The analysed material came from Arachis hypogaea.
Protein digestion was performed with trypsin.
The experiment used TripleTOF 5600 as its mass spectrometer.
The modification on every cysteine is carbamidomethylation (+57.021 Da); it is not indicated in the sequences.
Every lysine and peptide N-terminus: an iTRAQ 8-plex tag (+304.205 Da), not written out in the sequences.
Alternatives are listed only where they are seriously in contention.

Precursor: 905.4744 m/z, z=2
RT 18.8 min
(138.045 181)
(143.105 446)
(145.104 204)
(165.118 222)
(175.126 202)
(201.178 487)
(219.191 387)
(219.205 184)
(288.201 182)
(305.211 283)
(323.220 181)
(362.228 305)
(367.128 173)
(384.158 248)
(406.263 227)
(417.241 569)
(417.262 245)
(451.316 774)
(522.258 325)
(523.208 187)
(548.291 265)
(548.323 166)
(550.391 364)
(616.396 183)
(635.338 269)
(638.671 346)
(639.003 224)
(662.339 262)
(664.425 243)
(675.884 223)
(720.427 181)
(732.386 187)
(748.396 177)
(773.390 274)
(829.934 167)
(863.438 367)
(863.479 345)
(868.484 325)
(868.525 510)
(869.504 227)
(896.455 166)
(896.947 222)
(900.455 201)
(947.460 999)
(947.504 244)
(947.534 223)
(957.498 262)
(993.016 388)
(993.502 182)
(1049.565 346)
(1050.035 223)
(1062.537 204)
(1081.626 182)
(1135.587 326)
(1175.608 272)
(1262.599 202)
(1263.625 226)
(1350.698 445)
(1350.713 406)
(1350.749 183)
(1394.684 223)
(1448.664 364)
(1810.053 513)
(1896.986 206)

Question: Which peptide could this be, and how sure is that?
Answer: GGESIDTNSLDELR (secure, 99%)

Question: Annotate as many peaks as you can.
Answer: y2 +LR at 288.201, y3 +E at 417.241, y6 +SLD at 732.386, y8 +TN at 947.460, y10 +ID at 1175.608, y11 +S at 1262.599, y13 +GE at 1448.664, b1 +G at 362.228, b3 +GE at 548.291, b4 +S at 635.338, b5 +I at 748.396, b6 +D at 863.438, parent-H2O++ at 896.455, parent-NH3++ at 896.947, intact tag at 305.211